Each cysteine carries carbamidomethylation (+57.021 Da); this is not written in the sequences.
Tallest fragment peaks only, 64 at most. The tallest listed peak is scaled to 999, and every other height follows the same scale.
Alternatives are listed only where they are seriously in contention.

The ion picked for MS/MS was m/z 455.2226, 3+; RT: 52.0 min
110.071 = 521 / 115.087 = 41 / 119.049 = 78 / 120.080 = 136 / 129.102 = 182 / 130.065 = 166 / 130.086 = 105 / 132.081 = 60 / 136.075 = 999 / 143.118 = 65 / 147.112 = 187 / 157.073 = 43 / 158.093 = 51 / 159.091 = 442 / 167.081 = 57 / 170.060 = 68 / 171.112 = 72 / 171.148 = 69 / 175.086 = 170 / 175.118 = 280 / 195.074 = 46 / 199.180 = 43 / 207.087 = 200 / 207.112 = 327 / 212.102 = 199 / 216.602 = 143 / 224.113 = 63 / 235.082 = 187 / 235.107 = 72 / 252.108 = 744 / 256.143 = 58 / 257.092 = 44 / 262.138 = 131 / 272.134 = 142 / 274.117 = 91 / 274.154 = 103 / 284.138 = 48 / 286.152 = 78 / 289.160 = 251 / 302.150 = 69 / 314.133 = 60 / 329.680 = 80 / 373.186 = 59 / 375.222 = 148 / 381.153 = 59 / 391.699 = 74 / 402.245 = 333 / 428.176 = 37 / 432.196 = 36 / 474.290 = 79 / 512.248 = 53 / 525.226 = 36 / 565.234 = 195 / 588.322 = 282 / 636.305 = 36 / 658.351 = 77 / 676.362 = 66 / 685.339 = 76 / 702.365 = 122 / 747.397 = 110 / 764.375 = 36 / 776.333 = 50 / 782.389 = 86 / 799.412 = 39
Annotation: 175.118: y1 +R; 289.160: y2 +N; 402.245: y3 +L; 588.322: y4 +W; 702.365: y5 +N; 799.412: y6 +P; 252.108: b2 +HN; 175.086: b3 2+ +P; 565.234: b5 +TD; 776.333: b7 +PN; 158.093: y1-NH3; 272.134: y2-NH3; 286.152: y4-NH3 2+; 685.339: y5-NH3; 782.389: y6-NH3; 391.699: y6-NH3 2+; 235.082: b2-NH3; 432.196: b4-H2O; 216.602: b4-H2O 2+; 274.117: b5-H2O 2+; 224.113: a2; 212.102: int(NP); 314.133: int(PTD); 428.176: int(NPTD); 525.226: int(PTDPN); 110.071: imm. H; 159.091: imm. W
First choice: HNPTDPNWLNR
Match confidence: 99%
Also possible: n/a
Modified residues: none | Formula: C59H86N20O18 | Theoretical neutral mass: 1362.6429 Da | Intensity explained: 53% | Backbone bonds with an ion: 8 of 10 | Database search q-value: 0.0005 | Measured neutral mass: 1362.646 Da | Order taken from the database: H1-N2, T4-D5

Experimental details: Peptides were generated by digestion with trypsin. Fragmentation by HCD; spectra measured on Q Exactive.